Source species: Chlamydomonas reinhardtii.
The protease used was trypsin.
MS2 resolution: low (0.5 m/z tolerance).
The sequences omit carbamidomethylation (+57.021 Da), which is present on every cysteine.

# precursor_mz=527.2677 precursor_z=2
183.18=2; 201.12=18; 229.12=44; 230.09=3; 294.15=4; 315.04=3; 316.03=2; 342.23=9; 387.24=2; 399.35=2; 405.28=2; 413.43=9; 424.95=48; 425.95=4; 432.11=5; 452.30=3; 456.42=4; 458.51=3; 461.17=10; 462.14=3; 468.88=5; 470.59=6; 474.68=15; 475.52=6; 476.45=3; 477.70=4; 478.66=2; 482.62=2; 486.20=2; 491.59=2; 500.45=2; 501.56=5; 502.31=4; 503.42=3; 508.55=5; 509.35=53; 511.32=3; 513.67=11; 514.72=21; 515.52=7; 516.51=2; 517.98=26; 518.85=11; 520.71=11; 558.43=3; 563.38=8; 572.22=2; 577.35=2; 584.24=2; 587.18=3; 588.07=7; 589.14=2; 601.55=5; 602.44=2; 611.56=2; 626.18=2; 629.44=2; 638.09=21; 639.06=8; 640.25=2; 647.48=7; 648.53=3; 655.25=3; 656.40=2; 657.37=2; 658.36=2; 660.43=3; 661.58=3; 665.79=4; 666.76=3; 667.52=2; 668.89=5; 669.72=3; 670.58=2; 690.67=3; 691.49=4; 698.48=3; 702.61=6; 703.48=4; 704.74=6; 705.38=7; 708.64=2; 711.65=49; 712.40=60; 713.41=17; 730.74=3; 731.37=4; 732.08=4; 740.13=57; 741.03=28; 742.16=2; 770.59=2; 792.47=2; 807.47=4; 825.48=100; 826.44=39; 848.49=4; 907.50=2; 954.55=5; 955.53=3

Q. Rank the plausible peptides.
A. VEIGETMFK, 0.99

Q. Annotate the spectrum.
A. [(201.12, "a_2"), (229.12, "b_2"), (294.15, "y_2"), (342.23, "b_3"), (399.35, "b_4"), (413.43, "y_7^2"), (629.44, "b_6"), (655.25, "y_5"), (712.40, "y_6"), (713.41, "y_6 isotope"), (807.47, "y_7-H2O"), (825.48, "y_7"), (826.44, "y_7 isotope"), (907.50, "b_8"), (954.55, "y_8"), (955.53, "y_8 isotope")]

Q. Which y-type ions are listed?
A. y2, y5, y6, y7 and y8.

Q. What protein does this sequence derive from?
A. Phosphoenolpyruvate carboxylase 2 (Ppc2, Q6R2V6), residues 35 to 43 (shared; other genes: 1).